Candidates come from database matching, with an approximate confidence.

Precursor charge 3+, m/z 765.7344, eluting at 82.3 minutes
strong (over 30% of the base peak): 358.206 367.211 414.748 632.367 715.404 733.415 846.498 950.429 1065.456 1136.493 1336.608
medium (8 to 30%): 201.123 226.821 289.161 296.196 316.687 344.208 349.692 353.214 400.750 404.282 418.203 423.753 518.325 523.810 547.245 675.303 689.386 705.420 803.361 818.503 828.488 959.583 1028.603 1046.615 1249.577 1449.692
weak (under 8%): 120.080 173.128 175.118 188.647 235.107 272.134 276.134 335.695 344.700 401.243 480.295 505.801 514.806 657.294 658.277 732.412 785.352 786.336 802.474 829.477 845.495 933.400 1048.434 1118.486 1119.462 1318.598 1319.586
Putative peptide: (tmtpro)-VNNTLISLADFQQEENR, 99%
Modifications: a TMTpro tag on the N-terminus
Matched intensity: 70%
Backbone bonds with an ion: 16 of 16
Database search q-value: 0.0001
Organism: Bdellovibrio bacteriovorus
Stretches of unproven order: none
Fragment matches:
  733.415 b4+
  846.498 b5+
  1136.493 y9+
  950.429 y7+
  1065.456 y8+
  1336.608 y11+
  632.367 b3+
  715.404 b4-H2O+
  518.325 b2+
  1028.603 b7-H2O+
  675.303 y5+
  404.282 b1+
  803.361 y6+
  1449.692 y12+
  289.161 y2+
  959.583 b6+
  1249.577 y10+
  547.245 y4+
  418.203 y3+
  201.123 IS internal
  828.488 b5-H2O+
  705.420 a4+
  1046.615 b7+
  818.503 a5+
  1048.434 y8-NH3+
  786.336 y6-NH3+
  658.277 y5-NH3+
  175.118 y1+
  173.128 IS-CO internal
  1119.462 y9-NH3+
  829.477 b5-NH3+
  1319.586 y11-NH3+
  120.080 imm F
  785.352 y6-H2O+
  276.134 FQ internal
  657.294 y5-H2O+
  272.134 y2-NH3+
  933.400 y7-NH3+
  1318.598 y11-H2O+
  1118.486 y9-H2O+

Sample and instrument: The origin of the sample is Bdellovibrio bacteriovorus HD100. Recorded for this sample: strain: HD100 and K-12 MG1655; material: cell pellet; genotype: wild type; medium: Ca/HEPES buffer. Enzymatic digestion was performed using trypsin. The mass spectrometer used for acquisition was Orbitrap Fusion Lumos.